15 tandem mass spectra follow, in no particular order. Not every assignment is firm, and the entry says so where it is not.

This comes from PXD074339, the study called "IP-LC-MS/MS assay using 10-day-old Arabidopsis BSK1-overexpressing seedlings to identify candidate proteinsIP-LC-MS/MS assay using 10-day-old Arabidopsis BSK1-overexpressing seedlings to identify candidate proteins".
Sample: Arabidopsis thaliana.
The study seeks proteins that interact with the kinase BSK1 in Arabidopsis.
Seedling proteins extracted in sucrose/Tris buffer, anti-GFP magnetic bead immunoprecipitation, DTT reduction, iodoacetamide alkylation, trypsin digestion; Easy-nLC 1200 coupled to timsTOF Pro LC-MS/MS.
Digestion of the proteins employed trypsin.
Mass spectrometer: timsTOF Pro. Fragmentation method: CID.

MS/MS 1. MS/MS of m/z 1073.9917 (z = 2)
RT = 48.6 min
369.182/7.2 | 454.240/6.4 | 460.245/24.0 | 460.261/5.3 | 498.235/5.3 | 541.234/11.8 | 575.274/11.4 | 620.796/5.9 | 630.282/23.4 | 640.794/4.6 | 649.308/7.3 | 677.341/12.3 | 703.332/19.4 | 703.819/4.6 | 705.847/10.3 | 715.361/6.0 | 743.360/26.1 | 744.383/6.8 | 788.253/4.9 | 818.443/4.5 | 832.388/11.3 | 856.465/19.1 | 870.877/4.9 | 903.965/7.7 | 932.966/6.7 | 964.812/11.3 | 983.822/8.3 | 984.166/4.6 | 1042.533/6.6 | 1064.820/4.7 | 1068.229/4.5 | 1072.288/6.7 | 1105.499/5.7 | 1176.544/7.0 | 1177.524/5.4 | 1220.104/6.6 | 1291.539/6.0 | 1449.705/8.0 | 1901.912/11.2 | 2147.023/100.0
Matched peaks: 743.360: b7, 460.245: y4, 630.282: b6, 703.332: y6, 856.465: b8, 541.234: b5-H2O, 575.274: y5, 832.388: y7, 1176.544: y10, 1042.533: b10, 1291.539: y11, 1105.499: y9
Top hit: DQISDAILDAC[+57.0215]LEQDPESK
Match probability: 0.90

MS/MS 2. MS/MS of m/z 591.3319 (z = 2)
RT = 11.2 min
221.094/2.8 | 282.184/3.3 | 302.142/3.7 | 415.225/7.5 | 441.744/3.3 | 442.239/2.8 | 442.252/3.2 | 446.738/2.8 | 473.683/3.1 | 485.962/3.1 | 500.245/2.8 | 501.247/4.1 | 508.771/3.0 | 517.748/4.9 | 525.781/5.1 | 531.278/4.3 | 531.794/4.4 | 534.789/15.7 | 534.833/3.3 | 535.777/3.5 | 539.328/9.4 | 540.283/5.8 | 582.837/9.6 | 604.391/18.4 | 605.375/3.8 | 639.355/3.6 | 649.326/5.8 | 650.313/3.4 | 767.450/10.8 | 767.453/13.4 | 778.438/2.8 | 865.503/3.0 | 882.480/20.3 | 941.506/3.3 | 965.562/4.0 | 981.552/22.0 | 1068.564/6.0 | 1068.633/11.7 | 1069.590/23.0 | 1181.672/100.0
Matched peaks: 1181.672: prec, 981.552: y8, 882.480: y7, 604.391: y5, 534.789: y9²⁺, 767.450: y6, 415.225: b4, 525.781: y9-H2O²⁺, 282.184: b3-H2O, 441.744: y7²⁺
Top hit: LSVDYGKK[+57.0215]SK
Match probability: 0.20
Other possibilities: LSVDYGK[+57.0215]KSK (0.20)

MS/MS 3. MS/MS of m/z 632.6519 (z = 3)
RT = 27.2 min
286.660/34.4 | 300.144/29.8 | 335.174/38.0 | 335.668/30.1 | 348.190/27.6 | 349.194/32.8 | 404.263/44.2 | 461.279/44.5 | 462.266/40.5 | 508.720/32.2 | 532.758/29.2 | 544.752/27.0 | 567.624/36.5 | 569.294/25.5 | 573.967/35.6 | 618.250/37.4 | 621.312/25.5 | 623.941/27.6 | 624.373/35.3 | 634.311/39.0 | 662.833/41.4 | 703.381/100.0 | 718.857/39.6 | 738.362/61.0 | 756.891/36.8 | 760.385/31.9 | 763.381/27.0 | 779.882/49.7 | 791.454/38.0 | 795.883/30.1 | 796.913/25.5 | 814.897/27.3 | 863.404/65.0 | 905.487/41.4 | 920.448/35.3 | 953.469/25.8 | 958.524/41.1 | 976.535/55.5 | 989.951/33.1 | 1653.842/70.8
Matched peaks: none made
Top hit: no confident match

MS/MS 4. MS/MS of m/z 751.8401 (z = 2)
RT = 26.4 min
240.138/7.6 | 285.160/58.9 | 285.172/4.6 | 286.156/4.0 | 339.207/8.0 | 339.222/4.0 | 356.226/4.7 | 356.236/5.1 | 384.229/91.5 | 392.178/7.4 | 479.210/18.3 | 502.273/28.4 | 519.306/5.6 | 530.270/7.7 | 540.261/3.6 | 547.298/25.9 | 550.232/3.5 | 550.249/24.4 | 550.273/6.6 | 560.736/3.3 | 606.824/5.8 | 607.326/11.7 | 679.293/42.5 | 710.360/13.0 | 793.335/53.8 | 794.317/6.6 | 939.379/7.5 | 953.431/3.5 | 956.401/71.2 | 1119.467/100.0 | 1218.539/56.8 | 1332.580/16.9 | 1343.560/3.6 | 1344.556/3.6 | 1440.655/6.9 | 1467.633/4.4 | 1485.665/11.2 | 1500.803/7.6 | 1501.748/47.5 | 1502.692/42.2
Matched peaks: 1119.467: y9, 384.229: b3, 956.401: y8, 285.160: b2, 1218.539: y10, 793.335: y7, 679.293: y6, 1502.692: prec, 547.298: b4, 550.249: y5, 479.210: y4, 1332.580: y11, 710.360: b5, 530.270: b4-NH3, 939.379: y8-NH3, 392.178: y3, 356.236: a3
Top hit: [+57.0215]-INVYYNEASC[+57.0215]GR
Match probability: 0.85

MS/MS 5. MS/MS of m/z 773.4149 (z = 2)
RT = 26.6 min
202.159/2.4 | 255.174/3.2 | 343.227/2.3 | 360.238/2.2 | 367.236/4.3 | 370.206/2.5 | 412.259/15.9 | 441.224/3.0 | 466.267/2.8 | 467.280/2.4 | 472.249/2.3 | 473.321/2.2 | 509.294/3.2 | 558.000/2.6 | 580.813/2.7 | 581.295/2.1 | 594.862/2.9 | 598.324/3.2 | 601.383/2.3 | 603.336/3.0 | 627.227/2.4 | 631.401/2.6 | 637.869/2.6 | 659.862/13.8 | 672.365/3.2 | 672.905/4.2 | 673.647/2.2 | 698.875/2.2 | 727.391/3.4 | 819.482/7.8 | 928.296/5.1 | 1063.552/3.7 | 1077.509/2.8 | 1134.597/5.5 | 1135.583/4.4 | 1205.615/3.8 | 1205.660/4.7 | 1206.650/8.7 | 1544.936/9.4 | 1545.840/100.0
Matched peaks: 1545.840: prec, 412.259: b4, 659.862: y13²⁺, 819.482: y8, 1134.597: y11, 1205.615: y12, 1063.552: y10, 598.324: b6, 631.401: y6, 360.238: y3, 473.321: y4
Top hit: [+57.0215]-GILAADESTGTIGKR
Match probability: 0.70

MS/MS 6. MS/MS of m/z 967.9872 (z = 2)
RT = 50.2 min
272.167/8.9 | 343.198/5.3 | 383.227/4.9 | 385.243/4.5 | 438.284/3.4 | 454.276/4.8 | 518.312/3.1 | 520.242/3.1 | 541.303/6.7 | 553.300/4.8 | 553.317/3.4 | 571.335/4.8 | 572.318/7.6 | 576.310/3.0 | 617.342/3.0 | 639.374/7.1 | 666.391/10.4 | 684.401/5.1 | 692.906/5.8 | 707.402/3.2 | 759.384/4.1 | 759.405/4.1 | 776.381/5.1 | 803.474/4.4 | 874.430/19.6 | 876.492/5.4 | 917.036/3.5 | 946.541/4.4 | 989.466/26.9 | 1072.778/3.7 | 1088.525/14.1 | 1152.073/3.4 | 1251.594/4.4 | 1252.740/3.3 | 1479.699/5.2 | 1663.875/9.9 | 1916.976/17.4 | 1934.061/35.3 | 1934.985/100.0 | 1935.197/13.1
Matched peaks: 1934.985: prec, 989.466: y9, 874.430: y8, 1088.525: y10, 666.391: b7-H2O, 272.167: b3, 1479.699: y13, 684.401: b7, 553.300: b6-H2O, 385.243: b4, 946.541: b9, 1251.594: y11, 759.384: y7, 438.284: b5-H2O
Top hit: LASLADLYVN[+0.9840]DAFGTAHR
Match probability: 0.90

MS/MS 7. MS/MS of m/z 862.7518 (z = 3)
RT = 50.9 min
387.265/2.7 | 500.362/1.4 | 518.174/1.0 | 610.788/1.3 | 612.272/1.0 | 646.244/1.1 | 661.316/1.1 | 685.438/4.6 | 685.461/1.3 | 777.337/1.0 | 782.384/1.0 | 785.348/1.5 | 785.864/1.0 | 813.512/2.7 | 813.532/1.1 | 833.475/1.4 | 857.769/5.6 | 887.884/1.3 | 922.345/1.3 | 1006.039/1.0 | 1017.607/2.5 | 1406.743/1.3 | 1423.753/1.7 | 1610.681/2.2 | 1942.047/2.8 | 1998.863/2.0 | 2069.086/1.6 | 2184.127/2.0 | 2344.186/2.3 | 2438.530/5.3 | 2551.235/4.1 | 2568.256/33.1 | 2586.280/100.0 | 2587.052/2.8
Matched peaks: 2586.280: prec, 685.438: y6, 387.265: y3, 813.512: y7, 1017.607: y9, 2344.186: y19, 1998.863: b16-NH3, 2184.127: y18, 1423.753: y12, 2069.086: y17, 785.348: b12²⁺, 500.362: y4, 922.345: b7, 610.788: b10²⁺, 1406.743: y12-NH3, 646.244: b5, 518.174: b4
Top hit: QNC[+57.0215]DQFEKLGE[+57.0215]YGFQNALIVR
Match probability: 0.30
Other possibilities: QNC[+57.0215]DQFEK[+57.0215]LGEYGFQNALIVR (0.05)

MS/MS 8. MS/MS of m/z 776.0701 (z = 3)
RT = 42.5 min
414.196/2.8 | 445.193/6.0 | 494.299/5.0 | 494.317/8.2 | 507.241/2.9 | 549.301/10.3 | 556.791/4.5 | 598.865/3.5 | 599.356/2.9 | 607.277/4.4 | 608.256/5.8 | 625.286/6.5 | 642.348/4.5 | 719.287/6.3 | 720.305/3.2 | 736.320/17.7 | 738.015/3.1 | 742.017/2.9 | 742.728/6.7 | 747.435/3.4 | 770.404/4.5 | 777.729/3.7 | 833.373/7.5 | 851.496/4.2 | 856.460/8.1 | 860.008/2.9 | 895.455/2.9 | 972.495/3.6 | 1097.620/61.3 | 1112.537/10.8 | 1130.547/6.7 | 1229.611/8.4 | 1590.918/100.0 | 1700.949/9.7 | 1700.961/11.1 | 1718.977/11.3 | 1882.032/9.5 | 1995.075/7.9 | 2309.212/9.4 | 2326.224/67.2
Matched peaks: 1590.918: y15, 2326.224: prec, 1097.620: y10, 736.320: b6, 1718.977: y16, 1112.537: b10-H2O, 1700.949: y16-H2O, 1882.032: y17, 1229.611: b11, 833.373: b7, 1130.547: b10, 719.287: b6-NH3, 445.193: b4, 608.256: b5, 770.404: prec-NH3³⁺, 747.435: y14²⁺
Top hit: C[+57.0215]GINYQPPTVVPGGDLAK[+57.0215]VQR
Match probability: 0.30
Other possibilities: C[+57.0215]GINYQPPTVVPGGD[+57.0215]LAKVQR (0.10)

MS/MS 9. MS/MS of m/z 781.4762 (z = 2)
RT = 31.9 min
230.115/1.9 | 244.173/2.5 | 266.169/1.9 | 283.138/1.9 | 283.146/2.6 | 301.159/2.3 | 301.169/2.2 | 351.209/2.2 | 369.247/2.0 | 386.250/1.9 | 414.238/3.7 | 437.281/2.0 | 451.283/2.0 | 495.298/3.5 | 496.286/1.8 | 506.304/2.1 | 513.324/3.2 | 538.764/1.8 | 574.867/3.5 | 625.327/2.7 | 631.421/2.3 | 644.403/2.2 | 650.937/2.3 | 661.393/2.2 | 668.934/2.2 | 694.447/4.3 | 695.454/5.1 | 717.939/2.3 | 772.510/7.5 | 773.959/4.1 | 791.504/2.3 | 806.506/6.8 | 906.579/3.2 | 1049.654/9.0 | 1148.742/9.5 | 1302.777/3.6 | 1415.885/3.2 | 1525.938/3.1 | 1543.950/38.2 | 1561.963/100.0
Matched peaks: 1561.963: prec, 1049.654: y8, 694.447: y5, 414.238: b4, 574.867: y9²⁺, 495.298: b5-H2O, 1415.885: y12-H2O, 625.327: b6-NH3, 283.146: b3-H2O, 230.115: b2
Top hit: QTALVELLK[+57.0215]HKPK
Match probability: 0.15
Other possibilities: QTALVELLKH[+57.0215]KPK (0.15); QTALVELLKHK[+57.0215]PK (0.10)

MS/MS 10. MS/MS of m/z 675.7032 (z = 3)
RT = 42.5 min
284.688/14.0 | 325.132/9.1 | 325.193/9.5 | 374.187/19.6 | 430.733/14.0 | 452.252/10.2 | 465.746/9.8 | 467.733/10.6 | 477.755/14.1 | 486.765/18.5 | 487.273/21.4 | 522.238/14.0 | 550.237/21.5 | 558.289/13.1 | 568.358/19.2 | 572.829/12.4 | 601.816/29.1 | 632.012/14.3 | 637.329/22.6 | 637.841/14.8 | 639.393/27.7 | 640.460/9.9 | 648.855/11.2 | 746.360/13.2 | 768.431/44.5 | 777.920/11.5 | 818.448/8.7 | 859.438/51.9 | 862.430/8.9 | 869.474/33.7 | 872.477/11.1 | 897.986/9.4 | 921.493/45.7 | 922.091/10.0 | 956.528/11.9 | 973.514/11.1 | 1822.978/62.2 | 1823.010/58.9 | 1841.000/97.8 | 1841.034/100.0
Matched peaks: 1841.000: y16, 1822.978: y16-H2O, 768.431: y7, 869.474: y8, 639.393: y6, 568.358: y5, 956.528: y17²⁺, 777.920: b14²⁺, 872.477: y15²⁺, 465.746: b8²⁺, 325.193: internal PLN
Top hit: IAPEEH[+57.0215]PVLLTEAPLNPK
Match probability: 0.20
Other possibilities: IAPE[+57.0215]EHPVLLTEAPLNPK (0.10); IAPEE[+57.0215]HPVLLTEAPLNPK (0.05)

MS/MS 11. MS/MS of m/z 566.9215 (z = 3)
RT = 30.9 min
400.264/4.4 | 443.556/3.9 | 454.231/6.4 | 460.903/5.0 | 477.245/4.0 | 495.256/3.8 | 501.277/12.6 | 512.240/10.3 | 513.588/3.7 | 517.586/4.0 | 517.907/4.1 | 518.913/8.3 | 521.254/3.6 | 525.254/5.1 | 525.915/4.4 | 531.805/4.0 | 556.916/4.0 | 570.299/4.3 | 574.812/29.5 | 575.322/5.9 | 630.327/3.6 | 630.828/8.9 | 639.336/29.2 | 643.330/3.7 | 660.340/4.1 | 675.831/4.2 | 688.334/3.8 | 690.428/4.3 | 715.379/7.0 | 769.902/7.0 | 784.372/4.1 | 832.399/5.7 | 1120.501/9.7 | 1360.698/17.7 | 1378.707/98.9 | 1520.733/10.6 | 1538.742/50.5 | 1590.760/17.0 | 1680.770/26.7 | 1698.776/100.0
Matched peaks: 1698.776: prec, 1378.707: y11, 1538.742: y12, 574.812: y9²⁺, 639.336: y10²⁺, 1360.698: y11-H2O, 1520.733: y12-H2O, 1120.501: b9, 630.828: y10-NH3²⁺, 832.399: y6-NH3, 570.299: internal RRPC[+57.0215], 513.588: y12³⁺, 630.327: y10-H2O²⁺
Top hit: C[+57.0215]C[+57.0215]TESLVNRRPC[+57.0215]F
Match probability: 0.85

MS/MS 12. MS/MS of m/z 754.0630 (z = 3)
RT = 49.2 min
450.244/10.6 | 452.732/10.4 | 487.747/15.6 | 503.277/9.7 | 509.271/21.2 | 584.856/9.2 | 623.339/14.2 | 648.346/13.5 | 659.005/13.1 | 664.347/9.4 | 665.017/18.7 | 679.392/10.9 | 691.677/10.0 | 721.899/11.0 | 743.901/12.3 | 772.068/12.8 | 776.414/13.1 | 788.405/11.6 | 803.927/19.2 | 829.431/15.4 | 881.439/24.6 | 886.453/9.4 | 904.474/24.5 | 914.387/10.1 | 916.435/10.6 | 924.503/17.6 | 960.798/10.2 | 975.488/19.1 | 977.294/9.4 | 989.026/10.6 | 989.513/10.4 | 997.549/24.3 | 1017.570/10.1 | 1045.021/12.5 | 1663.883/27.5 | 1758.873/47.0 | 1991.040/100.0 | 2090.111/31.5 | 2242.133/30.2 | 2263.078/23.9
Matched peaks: none made
Top hit: none found

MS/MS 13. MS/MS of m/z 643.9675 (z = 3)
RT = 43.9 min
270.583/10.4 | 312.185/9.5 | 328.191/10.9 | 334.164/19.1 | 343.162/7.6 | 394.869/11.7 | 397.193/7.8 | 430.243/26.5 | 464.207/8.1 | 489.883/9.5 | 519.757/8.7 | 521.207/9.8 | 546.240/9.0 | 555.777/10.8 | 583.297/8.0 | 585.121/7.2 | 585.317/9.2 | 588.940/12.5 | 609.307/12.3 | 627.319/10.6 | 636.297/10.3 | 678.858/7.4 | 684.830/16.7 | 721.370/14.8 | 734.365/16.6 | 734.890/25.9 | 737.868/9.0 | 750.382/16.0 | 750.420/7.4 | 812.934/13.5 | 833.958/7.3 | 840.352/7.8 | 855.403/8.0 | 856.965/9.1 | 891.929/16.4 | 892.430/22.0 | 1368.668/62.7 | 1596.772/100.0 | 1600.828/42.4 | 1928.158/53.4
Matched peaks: 1596.772: y14, 1368.668: y12, 430.243: y4, 892.430: y8-NH3, 334.164: b2, 684.830: y12²⁺, 734.365: y13²⁺, 891.929: y15²⁺, 328.191: internal EVV, 519.757: y9²⁺
Top hit: FWEVVC[+57.0215]AEH[+57.0215]GIDPTGR
Match probability: 0.25
Other possibilities: FWEVVC[+57.0215]AEHGID[+57.0215]PTGR (0.10); FWEVVC[+57.0215]AE[+57.0215]HGIDPTGR (0.10)

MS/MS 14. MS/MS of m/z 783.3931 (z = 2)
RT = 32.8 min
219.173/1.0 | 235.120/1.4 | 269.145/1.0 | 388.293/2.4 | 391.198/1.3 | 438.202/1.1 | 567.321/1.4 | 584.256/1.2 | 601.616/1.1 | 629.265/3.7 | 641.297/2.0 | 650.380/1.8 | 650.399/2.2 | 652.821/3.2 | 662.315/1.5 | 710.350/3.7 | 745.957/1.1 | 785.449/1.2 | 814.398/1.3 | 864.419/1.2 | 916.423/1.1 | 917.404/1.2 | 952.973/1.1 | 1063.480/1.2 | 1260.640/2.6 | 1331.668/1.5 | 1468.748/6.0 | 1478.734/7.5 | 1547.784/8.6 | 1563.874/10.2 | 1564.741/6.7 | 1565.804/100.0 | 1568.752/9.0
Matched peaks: 1468.748: y12, 629.265: b5, 710.350: b12²⁺, 1260.640: y10, 388.293: y3, 650.380: y5, 1331.668: y11, 235.120: b2, 1063.480: b9
Top hit: PHAC[+57.0215]YSTVFDKLK
Match probability: 0.90

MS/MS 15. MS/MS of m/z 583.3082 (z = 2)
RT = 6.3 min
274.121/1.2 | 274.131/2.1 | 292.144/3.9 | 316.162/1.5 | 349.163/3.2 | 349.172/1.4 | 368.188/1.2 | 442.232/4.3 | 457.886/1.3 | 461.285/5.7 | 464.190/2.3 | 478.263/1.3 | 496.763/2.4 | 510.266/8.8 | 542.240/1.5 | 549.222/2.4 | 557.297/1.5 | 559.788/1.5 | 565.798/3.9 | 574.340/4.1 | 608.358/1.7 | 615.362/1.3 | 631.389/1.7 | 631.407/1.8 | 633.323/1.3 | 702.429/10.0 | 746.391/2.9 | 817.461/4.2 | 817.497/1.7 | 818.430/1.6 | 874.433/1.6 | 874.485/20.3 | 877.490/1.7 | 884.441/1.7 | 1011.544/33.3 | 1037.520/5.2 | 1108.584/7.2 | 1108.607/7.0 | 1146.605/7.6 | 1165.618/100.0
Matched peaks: 1165.618: prec, 1011.544: y10, 874.485: y9, 702.429: y7, 1108.584: y11, 461.285: y4, 817.461: y8, 292.144: b3, 349.163: b4, 464.190: b5, 274.131: b3-H2O, 631.389: y6
Top hit: GPHGDAGLTGRK
Match probability: 0.99